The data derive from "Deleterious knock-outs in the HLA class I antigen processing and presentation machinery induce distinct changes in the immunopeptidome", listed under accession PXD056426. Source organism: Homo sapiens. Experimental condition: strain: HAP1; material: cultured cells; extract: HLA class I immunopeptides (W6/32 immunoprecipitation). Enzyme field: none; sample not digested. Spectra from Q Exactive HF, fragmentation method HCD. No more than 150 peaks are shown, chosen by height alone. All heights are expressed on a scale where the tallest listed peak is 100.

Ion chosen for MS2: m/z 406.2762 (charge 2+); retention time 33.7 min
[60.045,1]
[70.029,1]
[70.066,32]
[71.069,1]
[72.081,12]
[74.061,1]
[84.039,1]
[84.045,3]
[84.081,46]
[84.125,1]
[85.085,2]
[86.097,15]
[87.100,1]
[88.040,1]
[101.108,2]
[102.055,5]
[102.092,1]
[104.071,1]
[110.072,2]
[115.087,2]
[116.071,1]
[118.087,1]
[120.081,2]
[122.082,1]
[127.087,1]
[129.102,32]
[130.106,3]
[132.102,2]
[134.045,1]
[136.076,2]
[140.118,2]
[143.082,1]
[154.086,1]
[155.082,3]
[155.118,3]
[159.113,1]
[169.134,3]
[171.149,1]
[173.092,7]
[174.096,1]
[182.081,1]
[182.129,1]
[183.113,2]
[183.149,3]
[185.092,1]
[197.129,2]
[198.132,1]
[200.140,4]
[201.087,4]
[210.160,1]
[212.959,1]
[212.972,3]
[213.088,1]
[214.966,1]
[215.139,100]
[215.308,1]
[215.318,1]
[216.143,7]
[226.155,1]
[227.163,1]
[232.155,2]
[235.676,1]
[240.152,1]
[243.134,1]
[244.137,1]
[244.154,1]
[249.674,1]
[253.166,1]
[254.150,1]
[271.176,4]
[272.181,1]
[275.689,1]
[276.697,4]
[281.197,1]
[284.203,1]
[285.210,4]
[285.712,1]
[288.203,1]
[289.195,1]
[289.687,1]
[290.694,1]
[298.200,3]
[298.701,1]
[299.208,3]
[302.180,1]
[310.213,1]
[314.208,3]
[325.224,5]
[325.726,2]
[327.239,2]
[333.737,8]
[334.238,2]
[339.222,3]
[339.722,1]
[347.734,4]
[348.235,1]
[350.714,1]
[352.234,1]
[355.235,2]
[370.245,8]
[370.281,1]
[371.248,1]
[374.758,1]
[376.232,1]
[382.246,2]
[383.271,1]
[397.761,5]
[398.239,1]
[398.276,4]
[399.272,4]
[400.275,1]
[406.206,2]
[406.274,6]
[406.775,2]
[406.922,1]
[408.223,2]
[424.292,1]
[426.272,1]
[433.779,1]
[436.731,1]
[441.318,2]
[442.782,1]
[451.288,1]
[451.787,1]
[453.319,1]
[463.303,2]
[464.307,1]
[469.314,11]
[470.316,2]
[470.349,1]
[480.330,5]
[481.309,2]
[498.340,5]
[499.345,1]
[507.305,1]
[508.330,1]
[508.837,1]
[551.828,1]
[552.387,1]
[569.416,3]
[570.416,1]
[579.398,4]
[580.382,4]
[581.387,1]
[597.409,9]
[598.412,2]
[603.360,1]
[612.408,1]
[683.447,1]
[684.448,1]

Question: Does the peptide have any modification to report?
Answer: Modifications to report: none.

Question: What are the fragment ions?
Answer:
70.066 imm(P)
71.069 imm(P) M+1
72.081 imm(V)
84.081 imm(K-NH3)
85.085 imm(K-NH3) M+1
101.108 a1
115.087 AA-CO internal
118.087 y1
143.082 AA internal
182.129 b2-H2O
183.113 b2-NH3
197.129 y2-H2O
198.132 y2-H2O M+1
200.140 b2
215.139 y2
216.143 y2 M+1
249.674 b5++
253.166 b3-H2O
254.150 b3-NH3
271.176 b3
272.181 b3 M+1
290.694 b6-NH3++
299.208 b6++
314.208 y3
327.239 KVV internal
339.222 b7-NH3++
339.722 b7-NH3++ M+1
347.734 b7++
348.235 b7++ M+1
370.245 AAKV internal
371.248 AAKV internal M+1
382.246 b4-NH3
397.761 precursor-NH3++
398.276 AKVV internal
399.272 b4
400.275 b4 M+1
406.274 precursor++
406.775 precursor++ M+1
424.292 KVVP internal
470.349 a5
480.330 b5-H2O
481.309 b5-NH3
498.340 b5
499.345 b5 M+1
569.416 a6
570.416 a6 M+1
579.398 b6-H2O
580.382 b6-NH3
581.387 b6-NH3 M+1
597.409 b6
598.412 b6 M+1
612.408 y6
683.447 y7
684.448 y7 M+1

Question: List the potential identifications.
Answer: KAAKVVPV (confidence 0.99)

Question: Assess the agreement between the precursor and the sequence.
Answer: theoretical_mz=406.2736; error=+6.3 ppm.